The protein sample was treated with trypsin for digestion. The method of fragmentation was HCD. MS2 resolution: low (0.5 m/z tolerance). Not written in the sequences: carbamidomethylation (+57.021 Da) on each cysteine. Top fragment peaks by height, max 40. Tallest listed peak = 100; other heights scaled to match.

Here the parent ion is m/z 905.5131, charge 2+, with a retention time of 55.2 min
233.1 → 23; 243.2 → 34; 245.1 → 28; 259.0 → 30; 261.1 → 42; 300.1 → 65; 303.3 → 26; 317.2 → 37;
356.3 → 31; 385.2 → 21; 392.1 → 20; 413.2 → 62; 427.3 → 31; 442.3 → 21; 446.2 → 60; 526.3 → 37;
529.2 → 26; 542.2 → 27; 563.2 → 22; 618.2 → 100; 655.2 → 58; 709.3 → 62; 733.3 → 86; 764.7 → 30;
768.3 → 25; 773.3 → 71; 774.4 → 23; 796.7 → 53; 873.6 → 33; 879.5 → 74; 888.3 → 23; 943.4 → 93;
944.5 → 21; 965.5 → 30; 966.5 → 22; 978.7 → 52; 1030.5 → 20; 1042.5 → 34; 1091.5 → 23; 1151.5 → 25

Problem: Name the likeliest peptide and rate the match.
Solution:
  AVELLELVGIPM[+15.9949]PEKR, confident, 99%

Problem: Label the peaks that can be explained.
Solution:
y2	303.3
y4	529.2
y6	773.3
y8	943.4
y9	1042.5
b3	300.1
b4	413.2
b5	526.3
b6	655.2
b7	768.3
a4	385.2
y6 M+1	774.4
y8 M+1	944.5